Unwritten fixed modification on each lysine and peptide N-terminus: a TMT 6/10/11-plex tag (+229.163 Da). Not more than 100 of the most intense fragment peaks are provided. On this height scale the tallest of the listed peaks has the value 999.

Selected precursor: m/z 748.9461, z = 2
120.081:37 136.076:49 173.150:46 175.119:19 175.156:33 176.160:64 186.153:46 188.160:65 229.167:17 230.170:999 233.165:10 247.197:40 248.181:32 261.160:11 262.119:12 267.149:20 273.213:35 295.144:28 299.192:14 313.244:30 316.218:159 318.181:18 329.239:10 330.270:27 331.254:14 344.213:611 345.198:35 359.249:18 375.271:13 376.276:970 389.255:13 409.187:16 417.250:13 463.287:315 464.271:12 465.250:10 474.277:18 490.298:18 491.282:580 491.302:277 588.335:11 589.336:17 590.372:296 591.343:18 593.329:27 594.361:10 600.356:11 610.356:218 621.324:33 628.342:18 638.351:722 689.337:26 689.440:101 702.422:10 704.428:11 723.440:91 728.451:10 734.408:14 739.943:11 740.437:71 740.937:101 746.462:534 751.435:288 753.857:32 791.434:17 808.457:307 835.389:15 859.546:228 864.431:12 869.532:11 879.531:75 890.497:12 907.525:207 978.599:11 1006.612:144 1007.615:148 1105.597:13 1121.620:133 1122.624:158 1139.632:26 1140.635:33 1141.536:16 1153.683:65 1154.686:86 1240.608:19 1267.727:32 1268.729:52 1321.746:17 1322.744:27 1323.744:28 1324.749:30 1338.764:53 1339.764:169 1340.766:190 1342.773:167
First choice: NFFIGVVDK [99%]
Protein: Complex I assembly factor Egm, mitochondrial (Egm, Q5U117) | Protein positions: 72-80 | Organism: Drosophila melanogaster
Matched peaks: {"120.081": "imm. F", "230.170": "intact tag", "233.165": "int(FI-CO)", "261.160": "int(FI)", "267.149": "int(FF-CO)", "295.144": "int(FF)", "316.218": "a1", "318.181": "int(FIG)", "344.213": "b1", "359.249": "y1-NH3", "376.276": "y1", "417.250": "int(FIGV)", "463.287": "a2", "465.250": "int(FFIG)", "474.277": "y2-NH3", "491.282": "b2", "491.302": "y2", "590.372": "y3", "610.356": "a3", "621.324": "b3-NH3", "638.351": "b3", "689.440": "y4", "723.440": "a4", "728.451": "y5-H2O", "734.408": "b4-NH3", "739.943": "p-H2O++", "740.437": "p-NH3++", "740.937": "p-NH3++ 13C", "746.462": "y5", "751.435": "b4", "791.434": "b5-NH3", "808.457": "b5", "859.546": "y6", "879.531": "a6", "890.497": "b6-NH3", "907.525": "b6", "1121.620": "b8", "1122.624": "b8 13C", "1153.683": "y8", "1154.686": "y8 13C"}

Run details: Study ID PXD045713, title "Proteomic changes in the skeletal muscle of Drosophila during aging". Species: Drosophila melanogaster. Recorded for this sample: run type: fraction series; strain: w1118; material: thorax (skeletal muscle), male; mixed conditions: age 1 week and 8 weeks; fraction: 13. Protein digestion was performed with trypsin. Spectra were recorded on Orbitrap Fusion using HCD fragmentation.